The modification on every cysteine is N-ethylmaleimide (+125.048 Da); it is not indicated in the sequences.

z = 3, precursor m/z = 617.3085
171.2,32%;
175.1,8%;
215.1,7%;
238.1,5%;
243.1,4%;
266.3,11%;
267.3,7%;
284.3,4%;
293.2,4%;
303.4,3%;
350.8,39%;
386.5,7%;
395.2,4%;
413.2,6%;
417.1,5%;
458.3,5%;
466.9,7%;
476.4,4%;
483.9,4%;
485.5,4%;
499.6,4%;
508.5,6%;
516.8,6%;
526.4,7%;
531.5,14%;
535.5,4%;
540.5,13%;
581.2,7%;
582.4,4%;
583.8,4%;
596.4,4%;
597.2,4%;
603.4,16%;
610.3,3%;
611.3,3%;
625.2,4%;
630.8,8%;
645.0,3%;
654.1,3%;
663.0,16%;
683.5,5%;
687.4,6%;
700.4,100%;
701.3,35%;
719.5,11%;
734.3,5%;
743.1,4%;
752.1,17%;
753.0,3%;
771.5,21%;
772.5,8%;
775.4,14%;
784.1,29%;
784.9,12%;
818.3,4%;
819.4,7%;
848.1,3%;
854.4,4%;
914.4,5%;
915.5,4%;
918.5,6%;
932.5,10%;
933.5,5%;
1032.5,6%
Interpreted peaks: 175.1 [y1], 266.3 [b2-H2O], 284.3 [b2], 350.8 [y6^2], 413.2 [b3], 466.9 [b7^2], 516.8 [y9^2], 526.4 [b4], 531.5 [b8-H2O^2], 540.5 [b8^2], 603.4 [y5], 663.0 [y11^2], 700.4 [y6], 701.3 [y6 isotope], 719.5 [y12^2], 771.5 [y7], 772.5 [y7 isotope], 784.1 [y13^2], 848.1 [y14^2], 918.5 [y8], 932.5 [b7], 933.5 [b7 isotope], 1032.5 [y9]
Hits:
1) (ac)-LKEIYENM(ox)APGENKR: 85%
Modified residues: acetylation on the N-terminus and oxidation on M8 | Mass error: -0.2 ppm | Bonds covered: 10 of 14 | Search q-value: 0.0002 | Source protein: 26S proteasome non-ATPase regulatory subunit 2 (PSMD2, Q13200) | Protein positions: 106-120 | Residues whose order the peaks leave open: Y5-E6, G11-K14

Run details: The study's record names Homo sapiens and Mus musculus. The study asks whether disrupting selenocysteine metabolism upstream of GPX4 drives oxidative cell death, measuring protein S-cysteinylation. PSTK-knockout human HT-1080 cells and Txnrd1-knockout mouse Pfa1 cells were treated with or without buthionine sulfoximine to deplete glutathione, in the presence of liproxstatin-1, and cysteinylated, NEM-capped and unmodified cysteines were quantified in the same run. Sample details: extract: in-gel tryptic digest. Proteins were proteolysed with trypsin. Mass spectrometer Orbitrap Fusion Lumos, fragmentation HCD. MS2 resolution: low (0.5 m/z tolerance).